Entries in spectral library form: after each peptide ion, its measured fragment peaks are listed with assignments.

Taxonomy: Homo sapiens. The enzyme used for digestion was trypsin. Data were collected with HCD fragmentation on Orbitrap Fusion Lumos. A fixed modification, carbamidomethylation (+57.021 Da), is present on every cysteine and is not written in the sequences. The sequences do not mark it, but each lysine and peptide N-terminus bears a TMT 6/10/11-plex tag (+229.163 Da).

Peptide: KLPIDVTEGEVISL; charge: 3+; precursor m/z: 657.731
110.071 2
120.080 4
132.101 4 y1
136.075 3
159.091 5
173.128 7
175.119 2
178.320 6
178.340 3
183.112 2
187.070 2 internal EG
187.144 1
201.123 6 y2-H2O
219.133 15 y2
230.169 7 whole tag
350.760 3 b2(2+)
376.276 8
447.312 3 b4-NH3(2+)
455.828 5 b4(2+)
503.259 3
512.842 2
513.342 32 b5(2+)
536.305 4
544.341 2
560.398 2
562.375 1
562.876 12 b6(2+)
587.428 2 b1
591.390 2
602.329 3
604.393 5 b7-H2O(2+)
613.400 16 b7(2+)
660.342 4
663.924 2
668.915 4 b8-H2O(2+)
675.845 3
677.921 21 b8(2+)
697.427 2 b9-H2O(2+)
700.381 2
700.513 4 b2
706.432 35 b9(2+)
722.383 3
742.420 2
747.952 2
756.956 20
761.948 3 b10-H2O(2+)
769.355 2
770.452 4
770.953 100 b10(2+)
772.427 1
775.905 1
806.488 4
807.414 3
811.476 1 b11-H2O(2+)
820.487 15 b11(2+)
878.445 2
882.436 3
883.439 3
884.432 1
1025.675 3 b5
1069.509 1
1124.747 2 b6
1225.783 1 b7
1540.896 2 b10
Probability correct: 0.99

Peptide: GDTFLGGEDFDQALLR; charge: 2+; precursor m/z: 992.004
110.071 20
110.220 9
110.228 8
120.080 17 imm(F)
136.075 13
138.055 27
168.065 7
175.118 35 y1
178.320 59
178.340 27
204.086 19
230.170 64 whole tag
244.093 6 internal DQ
248.181 7
271.104 15
271.176 7 y2-NH3
343.254 11
376.276 26
402.220 52 b2
413.131 6
447.316 7
503.267 26 b3
515.301 13
582.375 9
583.357 8 y5-NH3
600.384 100 y5
622.338 17 a4
636.425 7
650.335 42 b4
695.410 11
729.444 9
735.423 12 a5
743.414 40
748.761 7
749.092 15
749.424 8
754.757 8
763.418 45 b5
775.400 7
791.867 11
820.448 20 b6
822.456 8
843.480 9
854.488 10
862.476 49 y7
877.455 10 b7
941.527 12
956.562 10
969.992 12
977.505 14 y8
983.004 23 precursor-H2O(2+)
983.493 7 precursor-NH3(2+)
1006.505 16 b8
1055.560 8
1121.530 49 b9
1163.577 12 y10
1220.592 49 y11
1225.665 8
1268.607 7 b10
1333.666 17 y12
1383.622 37 b11
1480.749 14 y13
1581.789 22 y14
1582.694 8
Probability correct: 0.99

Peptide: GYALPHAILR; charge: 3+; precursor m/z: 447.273
110.071 25 imm(H)
120.081 12
136.076 10 imm(Y)
156.113 3
157.133 4
158.093 4 y1-NH3
159.092 5
166.061 5
167.118 3
173.150 5
175.119 28 y1
175.156 5
178.317 5
178.337 7
186.153 3
188.160 4
207.124 6 internal PH-CO
209.103 8 internal HA
218.150 4
230.114 4
230.170 83 whole tag
235.119 19 internal PH
271.177 9 y2-NH3
287.193 8 b1
288.203 4 y2
290.188 5
291.188 5
292.198 6
293.196 3
301.690 10
304.177 4
305.196 26 y5(2+)
306.157 4 internal PHA
310.187 6
322.188 4 internal HAI
343.017 4
350.217 18
353.723 7 y6(2+)
376.277 50
386.261 6
398.743 5
401.289 11 y3
419.241 4 internal ALPH
422.261 12 a2
429.304 4
434.749 5 b6(2+)
450.256 45 b2
472.325 57 y4
493.298 24 a3
495.263 3
499.298 3
505.319 5
509.262 4
520.293 4
521.293 100 b3
563.791 3
577.790 7
592.351 3
602.370 19
606.382 15 a4
609.384 30 y5
634.377 55 b4
699.423 13
706.437 31 y6
Probability correct: 0.99

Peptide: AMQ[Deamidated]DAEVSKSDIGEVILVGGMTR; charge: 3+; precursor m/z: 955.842
110.070 14
112.711 7
120.080 30
124.509 7
125.129 6
136.075 40
138.054 29
159.091 21
169.152 10
171.112 8
175.118 25 y1
178.318 100
178.338 95
183.149 16
204.086 17
212.103 11
230.169 79 whole tag
259.097 10
274.093 21
301.206 18 b1
316.110 10
366.137 11
376.275 56
382.812 12
411.221 11
521.253 18 y5
538.295 14
562.355 34
617.255 11
618.347 32
620.322 12 y6
676.319 43 b4
709.466 14
710.896 15
733.403 18 y7
760.404 12
811.411 79 b11(2+)
828.489 18 y8-H2O
829.488 27
876.388 19 b6
896.968 13
934.507 14
941.529 18
946.026 15 y16(2+)
950.171 37 precursor-NH3(3+)
960.990 29 b14(2+)
996.080 22
1010.521 29 b15(2+)
1023.568 12
1049.563 20
1050.093 13
1067.068 20 b16(2+)
1067.564 35 b16(2+) iso1
1095.609 22 y19(2+)
1096.112 40 y19(2+) iso1
1131.617 18 y11
1162.613 16
1173.642 15
1244.701 43 y12
1245.686 22
1346.191 17 b22(2+)
1354.704 16
1355.198 72
Probability correct: 0.90